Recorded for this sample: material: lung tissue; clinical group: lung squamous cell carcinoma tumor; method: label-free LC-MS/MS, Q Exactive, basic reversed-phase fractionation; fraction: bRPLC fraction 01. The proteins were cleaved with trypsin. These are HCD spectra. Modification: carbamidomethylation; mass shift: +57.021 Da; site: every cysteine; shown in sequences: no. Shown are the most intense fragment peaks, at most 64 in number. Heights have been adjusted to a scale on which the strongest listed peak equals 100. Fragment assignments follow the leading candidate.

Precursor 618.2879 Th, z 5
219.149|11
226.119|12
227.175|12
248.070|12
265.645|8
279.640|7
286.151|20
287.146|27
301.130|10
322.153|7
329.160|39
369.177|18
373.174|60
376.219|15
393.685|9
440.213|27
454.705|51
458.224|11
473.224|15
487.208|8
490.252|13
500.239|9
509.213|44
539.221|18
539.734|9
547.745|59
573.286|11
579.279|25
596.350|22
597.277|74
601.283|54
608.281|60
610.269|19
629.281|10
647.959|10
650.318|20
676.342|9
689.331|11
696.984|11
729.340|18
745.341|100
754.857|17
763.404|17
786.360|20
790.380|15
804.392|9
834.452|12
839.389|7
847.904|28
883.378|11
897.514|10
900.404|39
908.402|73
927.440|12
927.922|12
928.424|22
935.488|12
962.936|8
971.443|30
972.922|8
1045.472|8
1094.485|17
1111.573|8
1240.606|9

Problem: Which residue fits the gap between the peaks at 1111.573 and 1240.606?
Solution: The gap equals 129.033 and corresponds to glutamate (E), which has a residue mass of 129.043.

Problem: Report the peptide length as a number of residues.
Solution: It contains 25 residues.

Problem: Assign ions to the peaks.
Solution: y3 at 376.219; y5 at 676.342; y5+++ at 226.119; y6 at 790.380; y7 at 927.440; y9 at 1111.573; y10 at 1240.606; y11++ at 689.331; y12++ at 754.857; y13++ at 804.392; y14++ at 847.904; y15++ at 927.922; y16++ at 971.443; y16+++ at 647.959; y17+++ at 696.984; b2 at 287.146; b3 at 473.224; b4 at 601.283; b5 at 729.340; b6 at 786.360; b6++ at 393.685; b7 at 900.404; b8++ at 500.239; y14-NH3++ at 839.389; y16-NH3++ at 962.936; b7-NH3 at 883.378; b10-H2O++ at 608.281; a4 at 573.286; y15++ 13C at 928.424

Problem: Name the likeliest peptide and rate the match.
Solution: (+43.01)-SRWQQGNVFSCSVMHEALHNHYTQK
How sure: almost certain, 99%